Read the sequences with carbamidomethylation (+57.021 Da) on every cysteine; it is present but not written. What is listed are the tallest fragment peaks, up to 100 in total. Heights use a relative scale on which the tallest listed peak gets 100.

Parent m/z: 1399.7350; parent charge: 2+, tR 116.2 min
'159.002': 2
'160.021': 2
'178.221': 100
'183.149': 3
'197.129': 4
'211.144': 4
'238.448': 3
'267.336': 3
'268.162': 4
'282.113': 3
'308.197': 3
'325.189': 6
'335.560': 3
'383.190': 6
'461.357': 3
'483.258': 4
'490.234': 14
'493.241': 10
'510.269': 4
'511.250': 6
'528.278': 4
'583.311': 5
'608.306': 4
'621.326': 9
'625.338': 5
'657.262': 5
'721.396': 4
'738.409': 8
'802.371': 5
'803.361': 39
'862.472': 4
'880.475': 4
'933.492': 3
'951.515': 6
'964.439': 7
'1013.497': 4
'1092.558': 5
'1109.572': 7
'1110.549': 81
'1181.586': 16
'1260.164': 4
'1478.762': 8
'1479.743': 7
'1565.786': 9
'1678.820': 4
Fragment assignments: 490.234 y4, 803.361 y7, 1013.497 y9, 1110.549 y10, 1181.586 y11, 1478.762 y14, 1565.786 y15, 528.278 b6, 625.338 b7, 738.409 b8, 510.269 b6-H2O, 511.250 b6-NH3, 608.306 b7-NH3, 183.149 int. PI-CO, 197.129 int. PV, 211.144 int. PI, 308.197 int. PIP, 325.189 int. NPI, 383.190 int. PVAD, 583.311 int. PVADIS, 621.326 int. PPIPSE
Hits:
1) IGAATNPIPVADISPTVAPPIPSEPMN(+0.98)K - weak, 55%
Neutral mass: 2797.455 Da

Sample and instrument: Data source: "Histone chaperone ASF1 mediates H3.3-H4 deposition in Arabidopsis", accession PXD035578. Organism: Arabidopsis thaliana. Sample details: strain: Col-0; method: IP-MS, 140 min gradient, Orbitrap. Digestion: trypsin. Fragmentation technique: HCD.